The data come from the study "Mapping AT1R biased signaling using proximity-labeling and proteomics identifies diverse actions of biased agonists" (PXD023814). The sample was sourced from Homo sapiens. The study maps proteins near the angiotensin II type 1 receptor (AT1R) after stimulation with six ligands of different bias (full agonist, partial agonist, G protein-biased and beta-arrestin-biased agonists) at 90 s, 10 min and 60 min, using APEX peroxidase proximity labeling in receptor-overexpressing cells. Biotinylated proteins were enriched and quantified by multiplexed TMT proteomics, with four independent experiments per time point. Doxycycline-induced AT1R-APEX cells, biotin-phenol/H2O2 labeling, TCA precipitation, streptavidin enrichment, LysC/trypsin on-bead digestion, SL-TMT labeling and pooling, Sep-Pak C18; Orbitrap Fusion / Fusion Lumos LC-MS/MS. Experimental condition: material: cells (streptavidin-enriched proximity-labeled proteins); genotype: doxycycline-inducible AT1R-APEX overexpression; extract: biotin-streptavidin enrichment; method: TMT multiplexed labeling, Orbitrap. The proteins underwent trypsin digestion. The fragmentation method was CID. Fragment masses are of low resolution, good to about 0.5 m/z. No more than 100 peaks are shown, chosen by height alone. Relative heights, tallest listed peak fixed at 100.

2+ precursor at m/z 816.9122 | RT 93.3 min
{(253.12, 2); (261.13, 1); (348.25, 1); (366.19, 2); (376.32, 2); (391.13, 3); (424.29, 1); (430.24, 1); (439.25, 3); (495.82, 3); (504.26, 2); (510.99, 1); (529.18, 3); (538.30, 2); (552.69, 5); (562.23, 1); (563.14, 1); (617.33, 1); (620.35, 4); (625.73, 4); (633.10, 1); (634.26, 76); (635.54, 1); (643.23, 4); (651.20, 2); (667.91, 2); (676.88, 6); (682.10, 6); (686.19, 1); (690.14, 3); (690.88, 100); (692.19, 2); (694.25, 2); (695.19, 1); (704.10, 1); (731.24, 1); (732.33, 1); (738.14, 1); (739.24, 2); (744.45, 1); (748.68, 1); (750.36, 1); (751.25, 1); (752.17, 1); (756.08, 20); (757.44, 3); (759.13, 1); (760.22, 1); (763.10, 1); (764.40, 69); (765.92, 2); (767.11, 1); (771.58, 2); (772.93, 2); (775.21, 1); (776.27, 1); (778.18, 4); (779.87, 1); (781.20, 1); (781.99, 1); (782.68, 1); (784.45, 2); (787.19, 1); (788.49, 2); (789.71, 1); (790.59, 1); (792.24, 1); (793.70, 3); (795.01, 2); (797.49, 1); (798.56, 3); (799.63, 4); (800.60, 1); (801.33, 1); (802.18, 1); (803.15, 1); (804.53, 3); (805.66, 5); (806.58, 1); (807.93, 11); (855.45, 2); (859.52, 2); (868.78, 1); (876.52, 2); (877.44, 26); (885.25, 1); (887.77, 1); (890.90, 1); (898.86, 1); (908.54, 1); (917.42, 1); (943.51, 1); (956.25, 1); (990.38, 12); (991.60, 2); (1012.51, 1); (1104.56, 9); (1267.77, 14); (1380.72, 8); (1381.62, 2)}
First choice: (tmt)-SDMNTVLNYIFS, probability 0.99
Elemental formula: C70[13C]4H114N15[15N]O23S
Stretches of unproven order: S1-T5, F11-S12
Labelled peaks: 366.19: y3 | 529.18: y4 | 643.23: y5 | 756.08: y6 | 778.18: b5 | 877.44: b6 | 990.38: b7 | 1104.56: b8 | 1267.77: b9 | 1380.72: b10 | 859.52: b6-H2O | 807.93: prec-H2O++ | 1381.62: b10 isotope